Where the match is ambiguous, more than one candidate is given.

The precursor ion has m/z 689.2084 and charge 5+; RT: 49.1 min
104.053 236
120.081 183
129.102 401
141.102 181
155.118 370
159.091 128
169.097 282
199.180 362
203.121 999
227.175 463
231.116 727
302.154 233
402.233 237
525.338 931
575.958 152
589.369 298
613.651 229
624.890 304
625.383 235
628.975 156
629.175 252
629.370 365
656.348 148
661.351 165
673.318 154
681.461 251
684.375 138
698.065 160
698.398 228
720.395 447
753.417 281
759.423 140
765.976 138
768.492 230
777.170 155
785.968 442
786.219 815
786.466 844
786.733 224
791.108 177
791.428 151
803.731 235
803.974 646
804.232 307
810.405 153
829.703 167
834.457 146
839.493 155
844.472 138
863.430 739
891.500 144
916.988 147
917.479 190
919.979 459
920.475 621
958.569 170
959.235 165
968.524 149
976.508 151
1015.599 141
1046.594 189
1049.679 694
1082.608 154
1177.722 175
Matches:
#1 VMAPAVNELADIVSKKVFPAIAGAPALSPKPLVK: tentative
Marked peaks: 681.46 is y6, 768.49 is y7, 1049.68 is y10, 525.34 is y10++, 1177.72 is y12, 589.37 is y12++, 624.89 is y13++, 958.57 is y28+++, 628.98 is y31^5, 231.12 is b2, 302.15 is b3, 129.10 is y1-H2O, 203.12 is a2, 104.05 is immonium M, 120.08 is immonium F, 629.18 is y31^5 13C, 629.37 is y31^5 13C2

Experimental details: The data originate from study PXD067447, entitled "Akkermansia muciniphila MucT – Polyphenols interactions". The sample under study is from Akkermansia muciniphila ATCC BAA-835. Experimental condition: strain: MucT (ATCC BAA-835); material: cells; medium: basal medium; treatment: vehicle control; time: 12 h. The protease used was trypsin. Instrument and fragmentation method: Orbitrap Exploris 480, HCD.